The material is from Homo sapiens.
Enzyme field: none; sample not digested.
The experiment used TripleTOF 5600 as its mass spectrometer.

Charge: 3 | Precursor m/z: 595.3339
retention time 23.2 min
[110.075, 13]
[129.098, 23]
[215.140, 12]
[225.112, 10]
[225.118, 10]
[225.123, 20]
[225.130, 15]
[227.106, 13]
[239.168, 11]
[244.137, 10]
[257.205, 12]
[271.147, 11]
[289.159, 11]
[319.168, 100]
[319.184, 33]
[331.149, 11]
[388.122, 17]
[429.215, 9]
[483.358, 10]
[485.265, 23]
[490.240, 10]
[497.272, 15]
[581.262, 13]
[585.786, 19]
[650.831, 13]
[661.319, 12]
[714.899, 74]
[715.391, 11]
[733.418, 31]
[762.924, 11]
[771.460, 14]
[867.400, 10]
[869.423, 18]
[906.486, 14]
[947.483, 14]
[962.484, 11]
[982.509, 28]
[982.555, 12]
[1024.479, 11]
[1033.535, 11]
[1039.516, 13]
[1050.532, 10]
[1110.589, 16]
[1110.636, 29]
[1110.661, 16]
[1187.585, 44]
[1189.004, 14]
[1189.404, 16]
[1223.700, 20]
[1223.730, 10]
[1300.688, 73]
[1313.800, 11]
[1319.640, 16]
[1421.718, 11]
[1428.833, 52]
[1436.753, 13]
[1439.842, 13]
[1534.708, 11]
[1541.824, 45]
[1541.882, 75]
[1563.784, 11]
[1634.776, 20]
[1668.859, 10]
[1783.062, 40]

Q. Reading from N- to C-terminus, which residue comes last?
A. Glycine (G)

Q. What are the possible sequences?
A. [+42.0106]-SILKIHAREIFDSRG
Confidence: 0.99

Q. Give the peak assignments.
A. a2 (215.140), b2-H2O (225.123), internal-SR (244.137), y3 (319.168), y8++ (490.240), y5 (581.262), y10-NH3++ (585.786), y11++ (650.831), y12++ (714.899), y12++ iso1 (715.391), b12++ (733.418), y13-NH3++ (762.924), y13++ (771.460), y8-NH3 (962.484), y9-NH3 (1033.535), y9 (1050.532), y10 (1187.585), y11 (1300.688), y13 (1541.882)

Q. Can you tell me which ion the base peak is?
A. Peak m/z 319.168 -> y3: the last 3 residues (SRG), charge 1+.

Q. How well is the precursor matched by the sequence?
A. The theoretical value, m/z 595.3320, yields a relative error of +3.2 ppm.

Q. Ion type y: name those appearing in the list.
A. y3, y5, y8, y9, y10, y11, y12 and y13.